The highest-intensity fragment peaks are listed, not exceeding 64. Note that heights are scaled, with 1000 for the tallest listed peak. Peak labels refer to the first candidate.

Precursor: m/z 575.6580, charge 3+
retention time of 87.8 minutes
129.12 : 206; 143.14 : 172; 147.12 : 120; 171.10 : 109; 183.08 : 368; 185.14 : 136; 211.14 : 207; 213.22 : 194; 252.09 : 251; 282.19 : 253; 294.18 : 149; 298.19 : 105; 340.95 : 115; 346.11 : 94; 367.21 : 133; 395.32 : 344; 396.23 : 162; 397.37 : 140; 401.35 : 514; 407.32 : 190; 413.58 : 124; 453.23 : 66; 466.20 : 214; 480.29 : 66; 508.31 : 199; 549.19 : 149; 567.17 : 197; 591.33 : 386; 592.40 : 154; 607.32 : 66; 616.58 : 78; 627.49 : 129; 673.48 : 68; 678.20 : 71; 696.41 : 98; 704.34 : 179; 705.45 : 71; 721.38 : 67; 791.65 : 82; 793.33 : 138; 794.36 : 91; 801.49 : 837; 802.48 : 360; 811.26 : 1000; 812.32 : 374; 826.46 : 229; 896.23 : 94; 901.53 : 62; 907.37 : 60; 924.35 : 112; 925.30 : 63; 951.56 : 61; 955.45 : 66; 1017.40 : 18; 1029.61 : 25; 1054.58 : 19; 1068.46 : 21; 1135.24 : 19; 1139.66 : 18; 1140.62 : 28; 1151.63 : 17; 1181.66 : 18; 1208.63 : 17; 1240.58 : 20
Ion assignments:
mz,ion
147.12,y1
294.18,y2
407.32,y3
591.33,y5
704.34,y6
801.49,y7
401.35,y7(2+)
1029.61,y9
252.09,b2
466.20,b4
567.17,b5
696.41,b6
811.26,b7
924.35,b8
129.12,y1-18
1140.62,y10-18
549.19,b5-18
793.33,b7-18
907.37,b8-17
592.40,y5+i
705.45,y6+i
802.48,y7+i
812.32,b7+i
925.30,b8+i
Candidates, best first:
1) HNTLTEDIPIAIIFK (prob. 99%)
Mods: none
Calculated monoisotopic mass: 1723.9509 Da
Intensity explained: 58%
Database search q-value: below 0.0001
Protein's organism: Xenopus laevis
Observed mass: 1723.952 Da

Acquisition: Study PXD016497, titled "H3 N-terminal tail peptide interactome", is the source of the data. The sample analysed here came from Xenopus laevis. Experimental condition: material: egg extract; extract: biotinylated H3.3 N-terminal tail peptide pull-down, streptavidin beads. The digestion used trypsin. The peptide ions were fragmented by HCD; the mass spectrometer was Orbitrap Fusion. MS2 resolution: low (0.5 m/z tolerance).